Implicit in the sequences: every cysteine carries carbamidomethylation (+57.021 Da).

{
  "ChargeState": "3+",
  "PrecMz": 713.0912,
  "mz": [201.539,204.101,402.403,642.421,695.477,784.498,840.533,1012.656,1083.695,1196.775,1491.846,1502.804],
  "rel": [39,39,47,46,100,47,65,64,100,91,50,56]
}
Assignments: 642.421 y5; 1012.656 y8 +EKI; 1083.695 y9 +A; 1196.775 y10 +I; 840.533 y15++
Best hit: EAQELASIVIAEKIIQILR (confidence 0.90)
Calculated mass: 2136.2518 Da
Precursor error: -0.0 ppm
Explained intensity: 49%
Cleavages seen: 5 of 18
Observed mass: 2136.252 Da

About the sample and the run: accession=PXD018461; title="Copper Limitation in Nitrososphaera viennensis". Sample from Nitrososphaera viennensis EN76. The enzyme used for digestion was trypsin. Instrument = Q Exactive Plus. Processing: isotope clusters collapsed and converted to charge 1; other peaks left as measured.